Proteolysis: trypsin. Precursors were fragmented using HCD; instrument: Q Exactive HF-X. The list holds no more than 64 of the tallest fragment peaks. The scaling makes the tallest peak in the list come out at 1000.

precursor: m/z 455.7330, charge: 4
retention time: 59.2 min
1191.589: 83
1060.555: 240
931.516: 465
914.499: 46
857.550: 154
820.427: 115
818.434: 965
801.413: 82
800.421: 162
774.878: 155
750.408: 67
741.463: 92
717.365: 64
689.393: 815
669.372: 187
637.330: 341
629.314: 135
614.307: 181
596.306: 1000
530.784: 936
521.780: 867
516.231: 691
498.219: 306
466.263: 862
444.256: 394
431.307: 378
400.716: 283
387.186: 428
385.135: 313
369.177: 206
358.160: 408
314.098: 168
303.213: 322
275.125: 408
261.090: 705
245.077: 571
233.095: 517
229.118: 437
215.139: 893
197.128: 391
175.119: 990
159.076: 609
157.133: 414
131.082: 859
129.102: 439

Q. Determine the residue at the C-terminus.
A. Arginine (R).

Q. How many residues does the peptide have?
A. Peptide length = 15 residues.

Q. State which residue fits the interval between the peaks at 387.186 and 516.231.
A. The gap is 129.045, which matches glutamate (E), residue mass 129.043.

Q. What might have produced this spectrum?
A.
1) SALDEIMELEEEKKR | almost certain

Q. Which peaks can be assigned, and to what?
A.
y9++ 596.31
y1 175.12
y6 818.43
y8++ 530.78
y8-H2O++ 521.78
y7++ 466.26
a2 131.08
y5 689.39
int ME 261.09
b5 516.23
b2 159.08
int DE 245.08
int ME-CO 233.10
y7 931.52
int LD 229.12
b4 387.19
int LDE 358.16
y3 431.31
y2 303.21
b5-H2O 498.22
y6-H2O++ 400.72
y8 1060.56
b4-H2O 369.18
y6-H2O 800.42
y12++ 774.88
b6 629.31
y9 1191.59
y6-NH3 801.41
y11++ 717.37
y7-NH3 914.50